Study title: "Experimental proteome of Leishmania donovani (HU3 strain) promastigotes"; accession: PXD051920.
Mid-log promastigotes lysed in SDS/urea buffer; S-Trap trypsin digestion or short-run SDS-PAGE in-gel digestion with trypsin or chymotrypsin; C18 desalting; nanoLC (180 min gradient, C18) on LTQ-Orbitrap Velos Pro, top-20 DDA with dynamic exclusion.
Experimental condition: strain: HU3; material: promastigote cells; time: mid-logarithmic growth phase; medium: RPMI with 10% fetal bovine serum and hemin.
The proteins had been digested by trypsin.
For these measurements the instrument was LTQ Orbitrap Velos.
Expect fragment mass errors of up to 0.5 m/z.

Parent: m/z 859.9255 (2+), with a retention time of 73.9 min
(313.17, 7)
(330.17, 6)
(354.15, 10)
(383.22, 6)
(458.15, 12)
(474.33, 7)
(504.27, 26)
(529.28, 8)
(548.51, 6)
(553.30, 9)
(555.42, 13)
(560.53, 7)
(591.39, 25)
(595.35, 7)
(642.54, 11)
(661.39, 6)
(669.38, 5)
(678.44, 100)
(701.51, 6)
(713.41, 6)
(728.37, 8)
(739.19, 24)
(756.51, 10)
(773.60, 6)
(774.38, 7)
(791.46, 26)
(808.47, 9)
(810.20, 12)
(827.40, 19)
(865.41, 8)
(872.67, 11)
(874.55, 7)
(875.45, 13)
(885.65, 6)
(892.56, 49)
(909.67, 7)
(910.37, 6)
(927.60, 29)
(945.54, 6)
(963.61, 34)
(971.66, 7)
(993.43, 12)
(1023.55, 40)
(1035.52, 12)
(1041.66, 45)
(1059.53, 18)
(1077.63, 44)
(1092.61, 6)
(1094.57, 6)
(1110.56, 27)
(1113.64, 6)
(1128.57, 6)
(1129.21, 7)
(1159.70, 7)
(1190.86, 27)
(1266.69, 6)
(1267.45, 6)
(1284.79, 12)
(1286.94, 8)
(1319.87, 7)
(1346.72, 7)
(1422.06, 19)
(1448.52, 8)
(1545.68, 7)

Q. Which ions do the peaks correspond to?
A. 504.27 [y4]; 591.39 [y5 +S]; 678.44 [y6 +S]; 791.46 [y7 +L]; 892.56 [y8 +T]; 963.61 [y9 +A]; 1077.63 [y10 +N]; 1190.86 [y11 +L]; 1319.87 [y12 +E]; 529.28 [b5]; 642.54 [b6 +L]; 756.51 [b7 +N]; 827.40 [b8 +A]; 1041.66 [b10 +TL]; 1128.57 [b11 +S]; 661.39 [y6-NH3]; 773.60 [y7-H2O]; 774.38 [y7-NH3]; 874.55 [y8-H2O]; 875.45 [y8-NH3]; 945.54 [y9-H2O]; 1059.53 [y10-H2O]; 383.22 [b4-NH3]; 1023.55 [b10-H2O]; 1110.56 [b11-H2O]; 1284.79 [b13-H2O]; 728.37 [a7]

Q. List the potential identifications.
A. AAQEELNATLSSSNQR
Conf.: 99%
Alternatives: none close

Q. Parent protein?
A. Nucleobase transporter 3 (CGC20_17055, E2FHP0), residues 247 to 262 (shared; other genes: 2).

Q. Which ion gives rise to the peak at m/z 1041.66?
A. The ion at m/z 1041.66 is b10, corresponding to the first 10 residues (AAQEELNATL), charge 1+.